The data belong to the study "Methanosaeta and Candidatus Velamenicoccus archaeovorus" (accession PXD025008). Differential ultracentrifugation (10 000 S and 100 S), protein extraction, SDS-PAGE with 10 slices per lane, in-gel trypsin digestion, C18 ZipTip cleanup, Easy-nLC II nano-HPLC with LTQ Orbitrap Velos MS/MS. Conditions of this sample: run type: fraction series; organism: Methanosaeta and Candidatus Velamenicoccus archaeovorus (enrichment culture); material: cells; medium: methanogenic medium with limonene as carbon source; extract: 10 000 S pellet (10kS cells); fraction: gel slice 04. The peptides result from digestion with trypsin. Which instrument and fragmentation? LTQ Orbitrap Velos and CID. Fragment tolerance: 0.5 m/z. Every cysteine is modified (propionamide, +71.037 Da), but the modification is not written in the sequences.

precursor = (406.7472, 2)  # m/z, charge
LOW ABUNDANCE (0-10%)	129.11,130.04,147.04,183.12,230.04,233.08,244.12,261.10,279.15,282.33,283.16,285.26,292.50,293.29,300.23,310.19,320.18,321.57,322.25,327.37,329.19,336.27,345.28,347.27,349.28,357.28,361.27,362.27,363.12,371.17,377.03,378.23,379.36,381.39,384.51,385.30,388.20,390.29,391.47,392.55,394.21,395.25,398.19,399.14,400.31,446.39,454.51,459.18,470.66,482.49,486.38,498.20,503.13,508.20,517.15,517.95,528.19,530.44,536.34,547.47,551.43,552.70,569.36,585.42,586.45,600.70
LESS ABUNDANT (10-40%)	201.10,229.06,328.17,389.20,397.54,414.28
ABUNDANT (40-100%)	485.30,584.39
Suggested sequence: DLVAGLPK
Match confidence: 99%
Modified residues: none; Calculated mass: 811.4804 Da; Mass error: -0.6 ppm; Bonds covered: 6 of 7; Residues the ladder does not order: G5-L6
Fragment assignments:
- 147.04: y1
- 201.10: a2
- 229.06: b2
- 244.12: y2
- 310.19: b3-H2O
- 328.17: b3
- 349.28: y7++
- 371.17: a4
- 397.54: precursor-H2O++
- 399.14: b4
- 400.31: b4 isotope
- 414.28: y4
- 485.30: y5
- 486.38: y5 isotope
- 569.36: b6
- 584.39: y6
- 585.42: y6 isotope